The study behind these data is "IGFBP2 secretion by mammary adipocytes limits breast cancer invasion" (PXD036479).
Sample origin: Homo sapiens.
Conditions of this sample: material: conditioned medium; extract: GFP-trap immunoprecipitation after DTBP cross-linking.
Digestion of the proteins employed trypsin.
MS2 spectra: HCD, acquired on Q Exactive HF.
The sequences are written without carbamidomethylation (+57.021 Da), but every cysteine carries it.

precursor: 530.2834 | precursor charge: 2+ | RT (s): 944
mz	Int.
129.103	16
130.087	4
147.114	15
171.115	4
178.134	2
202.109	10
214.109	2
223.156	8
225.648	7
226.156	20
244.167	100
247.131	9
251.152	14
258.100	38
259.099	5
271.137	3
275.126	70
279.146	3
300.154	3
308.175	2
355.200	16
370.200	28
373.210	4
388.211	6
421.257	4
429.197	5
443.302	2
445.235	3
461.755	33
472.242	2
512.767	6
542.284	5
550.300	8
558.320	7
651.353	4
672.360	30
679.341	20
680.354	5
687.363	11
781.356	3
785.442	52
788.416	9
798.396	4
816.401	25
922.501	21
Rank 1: HHLGLEEPK (firm, 99%)
Mods: none
Molecular formula: C47H74N14O14
Calculated monoisotopic mass: 1058.5509 Da
Explained intensity: 79%
From protein: Insulin-like growth factor-binding protein 2 (IGFBP2, P18065)
Taxon: Homo sapiens
Precursor neutral mass: 1058.552 Da
Order not shown by the fragments: none
Peak annotations:
129.103,y1-H2O
130.087,y1-NH3
147.114,y1
171.115,LG internal
223.156,HL-CO internal
226.156,y2-H2O
244.167,y2
247.131,a2
251.152,HL internal
275.126,b2
308.175,y5++
355.200,y3-H2O
370.200,b3-H2O
373.210,y3
388.211,b3
421.257,HLGL internal
429.197,GLEE internal
445.235,b4
461.755,y8++
558.320,b5
672.360,y6
687.363,b6
785.442,y7
798.396,b7-H2O
816.401,b7
922.501,y8